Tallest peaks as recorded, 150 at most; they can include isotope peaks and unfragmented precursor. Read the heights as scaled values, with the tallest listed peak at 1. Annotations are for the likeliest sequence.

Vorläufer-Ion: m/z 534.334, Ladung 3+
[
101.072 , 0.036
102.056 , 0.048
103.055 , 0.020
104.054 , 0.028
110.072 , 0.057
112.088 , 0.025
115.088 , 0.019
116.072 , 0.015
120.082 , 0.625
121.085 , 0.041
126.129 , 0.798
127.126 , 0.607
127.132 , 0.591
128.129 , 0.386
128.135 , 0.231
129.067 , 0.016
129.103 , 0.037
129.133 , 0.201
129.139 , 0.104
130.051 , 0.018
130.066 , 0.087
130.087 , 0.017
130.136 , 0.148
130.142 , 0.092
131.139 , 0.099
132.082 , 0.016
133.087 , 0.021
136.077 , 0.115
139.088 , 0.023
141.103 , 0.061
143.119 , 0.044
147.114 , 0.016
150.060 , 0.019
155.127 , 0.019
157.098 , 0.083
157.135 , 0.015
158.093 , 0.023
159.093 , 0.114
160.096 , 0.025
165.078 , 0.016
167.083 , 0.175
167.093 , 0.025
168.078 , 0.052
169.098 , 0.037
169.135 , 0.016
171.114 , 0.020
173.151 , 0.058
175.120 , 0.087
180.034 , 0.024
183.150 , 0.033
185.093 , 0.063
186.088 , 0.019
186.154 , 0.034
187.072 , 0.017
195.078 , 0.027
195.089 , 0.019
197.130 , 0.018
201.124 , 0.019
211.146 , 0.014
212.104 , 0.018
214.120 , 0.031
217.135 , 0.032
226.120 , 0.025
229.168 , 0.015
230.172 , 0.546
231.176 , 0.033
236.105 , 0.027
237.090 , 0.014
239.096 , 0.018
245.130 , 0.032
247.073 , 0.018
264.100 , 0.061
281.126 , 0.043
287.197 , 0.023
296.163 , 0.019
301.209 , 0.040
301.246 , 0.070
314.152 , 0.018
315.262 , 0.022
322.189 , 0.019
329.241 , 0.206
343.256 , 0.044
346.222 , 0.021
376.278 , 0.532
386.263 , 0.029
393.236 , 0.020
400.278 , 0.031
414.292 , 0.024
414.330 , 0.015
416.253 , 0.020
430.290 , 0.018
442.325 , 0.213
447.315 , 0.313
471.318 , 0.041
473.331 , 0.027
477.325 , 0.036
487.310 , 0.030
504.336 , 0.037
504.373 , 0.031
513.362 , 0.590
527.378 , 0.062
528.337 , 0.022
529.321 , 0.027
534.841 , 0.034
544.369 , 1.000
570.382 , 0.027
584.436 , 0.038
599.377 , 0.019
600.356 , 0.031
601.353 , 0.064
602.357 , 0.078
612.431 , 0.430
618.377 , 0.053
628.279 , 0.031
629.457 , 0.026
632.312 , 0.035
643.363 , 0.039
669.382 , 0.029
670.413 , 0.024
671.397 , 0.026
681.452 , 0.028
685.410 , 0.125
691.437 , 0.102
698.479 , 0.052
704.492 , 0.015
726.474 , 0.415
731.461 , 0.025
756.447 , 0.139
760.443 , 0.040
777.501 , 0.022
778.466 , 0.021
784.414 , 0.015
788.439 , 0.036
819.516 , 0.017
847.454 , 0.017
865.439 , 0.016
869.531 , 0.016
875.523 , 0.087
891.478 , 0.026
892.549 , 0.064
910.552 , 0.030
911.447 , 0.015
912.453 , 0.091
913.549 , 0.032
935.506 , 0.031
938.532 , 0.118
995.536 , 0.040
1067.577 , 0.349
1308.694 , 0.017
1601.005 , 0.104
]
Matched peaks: 376.278 [y1 +K(tmt)], 447.315 [y2 +A], 544.369 [y3 +P], 691.437 [y4 +F], 346.222 [y4²⁺], 778.466 [y5 +S], 875.523 [y6 +P], 329.241 [b1 +(tmt)-V], 442.325 [b2 +I], 513.362 [b3 +A], 612.431 [b4 +V], 726.474 [b5 +N], 910.552 [b7 +PS], 430.290 [y2-NH3], 892.549 [b7-H2O], 301.246 [a1], 414.330 [a2], 584.436 [a4], 698.479 [a5], 528.337 [p-H2O³⁺], 141.103 [int. PA-CO], 143.119 [int. AV-CO], 157.098 [int. PS-CO], 167.083 [int. PS-H2O], 169.098 [int. PA], 171.114 [int. AV], 185.093 [int. PS], 212.104 [int. NP], 214.120 [int. VN], 217.135 [int. FP-CO], 245.130 [int. FP], 120.082 [immonium F], 230.172 [cleaved tag], 126.129 [tag reporter], 127.126 [tag reporter], 127.132 [tag reporter], 128.129 [tag reporter], 128.135 [tag reporter], 129.133 [tag reporter], 129.139 [tag reporter], 130.136 [tag reporter], 130.142 [tag reporter], 131.139 [tag reporter], 121.085 [immonium F isotope], 231.176 [cleaved tag isotope]
Possible sequences: {"(tmt)-VIAVNPSFPAK(tmt)": 0.99}
Mods: a TMT 6/10/11-plex tag on the N-terminus and a TMT 6/10/11-plex tag on K11
Molecular formula: C70[13C]8H127N15[15N]2O18
Explained intensity: 70%
Cleavages seen: 10 of 10
Protein: Probable extra-cytoplasmic solute receptor (H16_A0592, Q0KE31)
Protein's organism: Cupriavidus necator
Specificity: one end was not made by the enzyme

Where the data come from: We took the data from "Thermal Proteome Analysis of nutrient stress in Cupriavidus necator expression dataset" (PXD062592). The sample derives from Cupriavidus necator H16. The proteins underwent trypsin digestion. The spectra were recorded on Q Exactive. Peaks come from MaxQuant's processed lists, in which most multiply charged fragments are given as 1+.